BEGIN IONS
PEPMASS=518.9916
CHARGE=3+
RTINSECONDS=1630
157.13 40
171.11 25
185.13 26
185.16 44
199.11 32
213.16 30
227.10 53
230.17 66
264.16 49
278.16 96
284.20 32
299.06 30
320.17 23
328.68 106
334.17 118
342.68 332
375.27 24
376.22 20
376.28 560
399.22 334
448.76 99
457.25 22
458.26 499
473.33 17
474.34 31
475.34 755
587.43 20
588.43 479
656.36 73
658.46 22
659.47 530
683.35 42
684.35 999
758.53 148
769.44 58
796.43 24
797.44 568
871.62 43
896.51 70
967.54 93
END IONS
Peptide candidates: {"(tmt)-GGNPELVALVK(tmt)": "99%"}
Error: -1.1 ppm; Matched intensity: 79%; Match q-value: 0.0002; Protein: Geranylgeranyl pyrophosphate synthase (GGPS1, O95749); Residues: 279-289; Precursor neutral mass: 1553.953 Da
Fragment assignments: {"int. AL-CO": 157.13, "int. VA": 171.11, "int. AL": 185.13, "int. LV-CO": 185.16, "int. PE-CO": 199.11, "int. LV": 213.16, "int. PE": 227.10, "whole tag": 230.17, "int. LVA": 284.20, "y1": 376.28, "b3": 458.26, "y2": 475.34, "y3": 588.43, "a5": 656.36, "y4": 659.47, "b5": 684.35, "y5": 758.53, "a6": 769.44, "b6": 797.44, "y6": 871.62, "b7": 896.51, "b8": 967.54}

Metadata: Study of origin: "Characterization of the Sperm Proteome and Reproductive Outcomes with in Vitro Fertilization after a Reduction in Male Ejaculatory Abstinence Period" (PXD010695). The biological source of the sample is Homo sapiens. Conditions of this sample: material: sperm from semen; clinical group: normal. Cleavage enzyme: trypsin. Precursors were fragmented using HCD; instrument: Orbitrap Fusion.